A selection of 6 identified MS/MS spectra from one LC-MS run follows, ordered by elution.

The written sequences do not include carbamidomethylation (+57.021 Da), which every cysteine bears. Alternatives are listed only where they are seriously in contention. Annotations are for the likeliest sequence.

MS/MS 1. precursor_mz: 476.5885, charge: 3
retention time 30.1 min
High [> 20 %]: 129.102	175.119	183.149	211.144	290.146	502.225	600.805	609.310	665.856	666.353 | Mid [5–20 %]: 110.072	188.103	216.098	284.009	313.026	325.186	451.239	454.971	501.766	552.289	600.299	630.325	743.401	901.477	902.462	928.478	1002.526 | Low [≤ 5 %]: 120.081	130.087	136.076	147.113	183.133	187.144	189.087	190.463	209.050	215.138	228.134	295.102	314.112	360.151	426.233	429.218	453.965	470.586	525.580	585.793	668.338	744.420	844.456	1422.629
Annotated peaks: 175.12: y1, 183.15: a2, 187.14: int(TL-CO), 188.10: int(NT-CO), 211.14: b2, 215.14: int(TL), 216.10: int(NT), 228.13: int(IN), 290.15: y2, 325.19: b3, 426.23: b4, 451.24: y8++, 470.59: precursor-H2O+++, 501.77: y9++, 502.23: y4, 552.29: y10++, 600.30: y11-H2O++, 600.81: y11-NH3++, 609.31: y11++, 630.33: y5, 665.86: y12++, 666.35: y12++ isotope, 668.34: b7-NH3, 743.40: y6, 844.46: y7, 901.48: y8, 1002.53: y9
Plausible peptides: {"PINTTGTLKPDDR": "very high, 99%"}
Theoretical neutral mass: 1426.7416 Da

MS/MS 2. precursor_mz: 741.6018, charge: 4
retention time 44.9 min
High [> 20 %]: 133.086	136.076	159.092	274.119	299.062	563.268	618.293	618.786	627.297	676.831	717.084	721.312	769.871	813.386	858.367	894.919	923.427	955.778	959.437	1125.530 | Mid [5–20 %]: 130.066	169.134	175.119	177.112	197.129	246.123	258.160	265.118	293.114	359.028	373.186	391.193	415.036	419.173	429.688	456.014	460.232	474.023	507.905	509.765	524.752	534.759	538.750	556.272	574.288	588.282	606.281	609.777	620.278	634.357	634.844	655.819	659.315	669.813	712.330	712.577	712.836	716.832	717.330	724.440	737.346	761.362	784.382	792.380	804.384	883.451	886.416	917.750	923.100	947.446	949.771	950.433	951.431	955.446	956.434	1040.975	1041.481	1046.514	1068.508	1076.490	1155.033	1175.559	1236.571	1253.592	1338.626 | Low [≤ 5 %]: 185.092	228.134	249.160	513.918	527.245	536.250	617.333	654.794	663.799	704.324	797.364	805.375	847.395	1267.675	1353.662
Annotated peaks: 136.08: imm Y, 159.09: imm W, 169.13: a2, 175.12: y1, 185.09: int(PS), 197.13: b2, 228.13: int(VQ), 246.12: int(SW-CO), 265.12: int(YE-CO), 274.12: int(SW), 293.11: int(YE), 373.19: y3-H2O, 391.19: y3, 429.69: y7++, 527.25: b5, 534.76: y9++, 536.25: int(YSWV), 556.27: int(PSENK), 563.27: y10++, 588.28: b10++, 618.29: y11-H2O++, 618.79: y11-NH3++, 627.30: y11++, 669.81: b11++, 676.83: y12++, 704.32: b12-H2O++, 716.83: y24++++, 717.08: y24++++ isotope, 717.33: y24++++ 2nd isotope, 721.31: y6, 737.35: precursor-NH3++++, 761.36: y13-NH3++, 769.87: y13++, 797.36: b13-H2O++, 804.38: y14-H2O++, 813.39: y14++, 847.40: b14-NH3++, 858.37: y7, 883.45: b8, 886.42: y15-NH3++, 894.92: y15++, 923.10: y23+++, 923.43: y23+++ isotope, 950.43: y16-H2O++, 955.45: y24+++, 955.78: y24+++ isotope, 959.44: y16++, 1040.98: y17++, 1041.48: y17++ isotope, 1046.51: b9, 1068.51: y9, 1125.53: y10, 1155.03: y19++, 1175.56: b10, 1236.57: y11-NH3, 1253.59: y11, 1338.63: b11
Plausible peptides: {"VPSENKDLYEYSWVQGPLHSNETDR": "very high, 99%"}
Theoretical neutral mass: 2962.3733 Da

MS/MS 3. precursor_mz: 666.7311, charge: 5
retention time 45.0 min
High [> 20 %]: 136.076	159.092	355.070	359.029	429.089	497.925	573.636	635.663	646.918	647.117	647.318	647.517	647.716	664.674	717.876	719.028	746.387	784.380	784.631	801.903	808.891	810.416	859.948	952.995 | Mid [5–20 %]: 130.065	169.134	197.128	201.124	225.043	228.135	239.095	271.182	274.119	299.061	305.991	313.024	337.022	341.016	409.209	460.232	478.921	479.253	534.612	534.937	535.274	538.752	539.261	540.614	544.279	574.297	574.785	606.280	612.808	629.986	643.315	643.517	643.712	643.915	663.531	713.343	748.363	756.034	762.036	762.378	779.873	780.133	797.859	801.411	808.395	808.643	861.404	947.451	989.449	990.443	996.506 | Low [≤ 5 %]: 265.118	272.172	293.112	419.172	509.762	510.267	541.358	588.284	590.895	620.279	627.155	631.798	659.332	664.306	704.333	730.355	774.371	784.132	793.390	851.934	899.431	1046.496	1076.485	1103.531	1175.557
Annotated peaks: 136.08: imm Y, 159.09: imm W, 169.13: a2, 197.13: b2, 228.14: int(VQ), 265.12: int(YE-CO), 271.18: y4++, 272.17: y2, 274.12: int(SW), 293.11: int(YE), 478.92: y12+++, 479.25: y12+++ isotope, 497.93: y13+++, 535.27: y9-H2O++, 540.61: y14+++, 541.36: y4, 544.28: y9++, 573.64: y15+++, 588.28: b10++, 612.81: y10++, 635.66: y16+++, 646.92: y27^5, 647.12: y27^5 isotope, 647.32: y27^5 2nd isotope, 647.52: y27^5 3rd isotope, 664.67: y17+++, 717.88: y12++, 719.03: y18+++, 746.39: y13++, 748.36: b19+++, 762.04: y19+++, 797.86: b13-NH3++, 801.41: y14-H2O++, 801.90: y14-NH3++, 810.42: y14++, 859.95: y15++, 953.00: y16++, 996.51: y17++, 1175.56: b10
Plausible peptides: {"VPSENKDLYEYSWVQGPLHSNETDRLPR": "high, 90%"}
Theoretical neutral mass: 3328.6113 Da

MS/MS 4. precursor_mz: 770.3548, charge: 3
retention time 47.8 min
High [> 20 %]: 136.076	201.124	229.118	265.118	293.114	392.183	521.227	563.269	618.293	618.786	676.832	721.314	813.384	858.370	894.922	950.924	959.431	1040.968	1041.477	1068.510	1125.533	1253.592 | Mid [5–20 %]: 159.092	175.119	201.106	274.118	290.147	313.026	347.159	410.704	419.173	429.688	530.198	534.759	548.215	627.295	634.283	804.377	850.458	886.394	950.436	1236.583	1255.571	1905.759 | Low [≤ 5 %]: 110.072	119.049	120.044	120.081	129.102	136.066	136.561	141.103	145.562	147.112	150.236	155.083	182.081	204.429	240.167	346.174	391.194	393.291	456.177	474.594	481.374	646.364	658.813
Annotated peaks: 110.07: imm H, 136.08: imm Y, 155.08: int(GP), 159.09: imm W, 175.12: y1, 201.12: a2, 229.12: b2, 265.12: int(YE-CO), 274.12: int(SW), 290.15: y2, 293.11: int(YE), 391.19: y3, 392.18: b3, 429.69: y7++, 456.18: int(YEY), 521.23: b4, 534.76: y9++, 563.27: y10++, 618.29: y11-H2O++, 618.79: y11-NH3++, 627.30: y11++, 634.28: y5, 676.83: y12++, 721.31: y6, 804.38: y14-H2O++, 813.38: y14++, 858.37: y7, 894.92: y15++, 950.44: y16-H2O++, 950.92: b16-H2O++, 959.43: y16++, 1040.97: y17++, 1041.48: y17++ isotope, 1068.51: y9, 1125.53: y10, 1253.59: y11
Plausible peptides: {"DLYEYSWVQGPLHSNETDR": "very high, 99%"}
Theoretical neutral mass: 2308.0396 Da

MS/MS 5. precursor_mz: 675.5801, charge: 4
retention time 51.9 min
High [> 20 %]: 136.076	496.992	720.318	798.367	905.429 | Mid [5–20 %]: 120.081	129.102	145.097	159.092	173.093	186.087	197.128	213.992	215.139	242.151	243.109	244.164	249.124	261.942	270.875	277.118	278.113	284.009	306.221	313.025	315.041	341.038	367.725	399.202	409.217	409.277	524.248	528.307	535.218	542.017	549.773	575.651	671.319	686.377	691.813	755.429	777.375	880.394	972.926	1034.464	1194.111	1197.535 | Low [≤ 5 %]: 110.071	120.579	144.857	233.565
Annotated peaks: 110.07: imm H, 120.08: imm F, 136.08: imm Y, 145.10: a2, 173.09: b2, 186.09: int(AN), 242.15: int(LQ), 243.11: int(GGQ), 278.11: int(NY), 409.22: y3, 524.25: y4, 528.31: b5, 671.32: y5, 691.81: y11++, 720.32: y12++, 755.43: b7, 798.37: y14++, 905.43: y7, 1034.46: y8, 1197.54: y9
Plausible peptides: {"TAELLQVANYGVGGQYEPHFDFSR isolated at M+1": "high, 90%"}
Theoretical neutral mass: 2697.2823 Da

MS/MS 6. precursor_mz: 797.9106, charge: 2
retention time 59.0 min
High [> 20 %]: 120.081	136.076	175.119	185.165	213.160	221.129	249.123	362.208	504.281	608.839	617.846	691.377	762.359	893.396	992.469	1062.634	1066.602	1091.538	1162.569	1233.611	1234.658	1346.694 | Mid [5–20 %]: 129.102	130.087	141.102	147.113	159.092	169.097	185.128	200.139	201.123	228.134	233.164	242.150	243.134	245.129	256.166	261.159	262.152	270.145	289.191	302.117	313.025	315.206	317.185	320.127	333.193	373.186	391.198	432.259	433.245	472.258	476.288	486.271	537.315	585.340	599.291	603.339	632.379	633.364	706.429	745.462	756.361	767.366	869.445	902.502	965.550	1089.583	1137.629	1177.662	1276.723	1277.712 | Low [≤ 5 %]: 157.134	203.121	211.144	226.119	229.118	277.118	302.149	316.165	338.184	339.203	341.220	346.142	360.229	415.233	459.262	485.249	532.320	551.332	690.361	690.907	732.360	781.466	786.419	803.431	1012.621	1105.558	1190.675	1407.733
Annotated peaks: 120.08: imm F, 136.08: imm Y, 157.13: int(IA-CO), 175.12: y1, 185.13: int(IA), 221.13: a2, 233.16: int(FI-CO), 242.15: int(AAV), 249.12: b2, 256.17: int(IAA), 261.16: int(FI), 338.18: y2, 341.22: int(AAVV), 362.21: b3, 415.23: b4-H2O, 433.25: b4, 476.29: a5, 485.25: y3, 486.27: b5-H2O, 504.28: b5, 585.34: b6-H2O, 599.29: y4, 762.36: y5, 893.40: y6, 992.47: y7, 1091.54: y8, 1162.57: y9, 1233.61: y10, 1346.69: y11
Plausible peptides: {"TFIAAVVMYNFYR": "very high, 99%"}
Theoretical neutral mass: 1593.8014 Da

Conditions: Organism(s): Homo sapiens. Protease: trypsin. Dissociation method: HCD.